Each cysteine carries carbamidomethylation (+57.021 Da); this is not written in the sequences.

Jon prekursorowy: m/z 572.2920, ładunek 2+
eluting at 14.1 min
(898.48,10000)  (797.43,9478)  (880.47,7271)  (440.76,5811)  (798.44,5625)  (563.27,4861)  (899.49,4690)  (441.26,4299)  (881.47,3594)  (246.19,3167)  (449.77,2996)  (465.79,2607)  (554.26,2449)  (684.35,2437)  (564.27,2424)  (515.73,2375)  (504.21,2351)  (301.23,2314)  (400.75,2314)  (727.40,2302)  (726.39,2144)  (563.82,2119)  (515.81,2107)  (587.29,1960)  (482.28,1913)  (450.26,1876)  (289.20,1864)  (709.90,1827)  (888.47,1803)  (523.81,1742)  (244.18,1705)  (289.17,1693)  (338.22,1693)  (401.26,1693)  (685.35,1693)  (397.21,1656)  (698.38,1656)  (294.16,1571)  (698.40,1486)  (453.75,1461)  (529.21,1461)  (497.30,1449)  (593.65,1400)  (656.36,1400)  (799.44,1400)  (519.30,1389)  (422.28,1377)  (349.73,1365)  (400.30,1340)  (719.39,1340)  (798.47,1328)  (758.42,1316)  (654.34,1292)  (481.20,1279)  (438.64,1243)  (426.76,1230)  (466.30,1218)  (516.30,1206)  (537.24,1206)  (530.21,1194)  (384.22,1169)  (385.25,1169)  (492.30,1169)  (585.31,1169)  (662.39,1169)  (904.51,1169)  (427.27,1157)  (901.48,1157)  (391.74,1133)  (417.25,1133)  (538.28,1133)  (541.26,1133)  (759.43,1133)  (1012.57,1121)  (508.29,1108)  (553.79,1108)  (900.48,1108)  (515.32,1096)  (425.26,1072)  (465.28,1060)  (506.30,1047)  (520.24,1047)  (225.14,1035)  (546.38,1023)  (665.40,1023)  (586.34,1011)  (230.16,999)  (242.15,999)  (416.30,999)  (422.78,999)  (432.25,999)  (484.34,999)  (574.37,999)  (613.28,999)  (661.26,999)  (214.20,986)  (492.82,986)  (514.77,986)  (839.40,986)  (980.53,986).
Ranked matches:
1) ISHSGPFATIN: firm, 99%
Mods: none
Calculated mass: 1142.5720 Da
Error: -2.3 ppm
Share of listed intensity explained: 33%
Bond coverage: 6 of 10
Species: Saccharomyces cerevisiae
Precursor neutral mass: 1142.569 Da
Residues whose order the peaks leave open: I1-H3, P6-F7, I10-N11
Identified fragments:
  246.19 y2
  338.22 b3
  397.21 a4
  401.26 y4-NH3
  425.26 b4
  482.28 b5
  563.27 p-H2O²⁺
  662.39 y6
  719.39 y7
  726.39 b7
  797.43 b8
  798.44 b8 iso1
  880.47 b9-H2O
  881.47 b9-H2O iso1
  898.48 b9
  899.49 b9 iso1

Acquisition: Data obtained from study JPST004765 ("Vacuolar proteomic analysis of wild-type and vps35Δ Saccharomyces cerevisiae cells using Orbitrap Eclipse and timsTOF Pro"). Organism of origin: Saccharomyces cerevisiae. The sample: strain: BY4741; material: isolated vacuoles; genotype: vps35 deletion; time: stationary phase. Proteins were digested with trypsin. MS2 resolution: low (0.5 m/z tolerance).